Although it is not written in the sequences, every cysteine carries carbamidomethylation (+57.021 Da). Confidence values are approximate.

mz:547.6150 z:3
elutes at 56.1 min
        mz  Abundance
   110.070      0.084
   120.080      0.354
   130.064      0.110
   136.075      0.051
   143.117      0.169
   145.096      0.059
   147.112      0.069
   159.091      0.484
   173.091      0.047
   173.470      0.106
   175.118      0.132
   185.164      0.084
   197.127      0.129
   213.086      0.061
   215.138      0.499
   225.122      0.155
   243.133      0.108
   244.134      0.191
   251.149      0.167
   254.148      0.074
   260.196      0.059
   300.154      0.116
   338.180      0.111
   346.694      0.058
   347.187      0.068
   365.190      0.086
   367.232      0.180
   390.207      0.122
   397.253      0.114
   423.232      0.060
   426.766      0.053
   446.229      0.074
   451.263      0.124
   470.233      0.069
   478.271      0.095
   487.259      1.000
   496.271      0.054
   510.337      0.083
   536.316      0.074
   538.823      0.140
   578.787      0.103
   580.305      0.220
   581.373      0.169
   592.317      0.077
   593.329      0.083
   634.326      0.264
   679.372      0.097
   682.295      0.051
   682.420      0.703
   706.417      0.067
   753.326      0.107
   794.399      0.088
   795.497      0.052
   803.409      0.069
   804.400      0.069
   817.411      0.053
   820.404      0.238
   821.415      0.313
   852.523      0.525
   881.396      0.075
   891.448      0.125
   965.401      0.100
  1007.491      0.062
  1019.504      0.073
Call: LHNLNTQWFPSGAR [confident]
Modified residues: none | Elemental formula: C74H109N23O20 | Calculated monoisotopic mass: 1639.8219 Da | Backbone bonds with an ion: 10 of 13 | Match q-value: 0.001 | Observed mass: 1639.823 Da | Stretches of unproven order: L1-H2, S11-A13
Assignments: y1 at 175.118, y4 at 390.207, y5 at 487.259, y5 2+ at 244.134, y6 at 634.326, y7 at 820.404, b2 at 251.149, b3 at 365.190, b4 at 478.271, b5 at 592.317, b6 2+ at 347.187, b7 at 821.415, b8 at 1007.491, y5-NH3 at 470.233, b6-H2O 2+ at 338.180, b7-H2O at 803.409, b7-NH3 at 804.400, imm(H) at 110.070, imm(F) at 120.080, imm(W) at 159.091

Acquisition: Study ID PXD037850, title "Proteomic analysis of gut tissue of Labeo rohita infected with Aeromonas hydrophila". Organism of origin: Labeo rohita. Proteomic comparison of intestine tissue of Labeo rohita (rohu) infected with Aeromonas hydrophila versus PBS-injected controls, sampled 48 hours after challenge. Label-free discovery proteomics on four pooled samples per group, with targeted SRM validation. Experimental condition: material: intestine tissue; treatment: vehicle (PBS injection); time: 48 hours post infection. Digestion: trypsin. Acquisition: HCD on Orbitrap Fusion.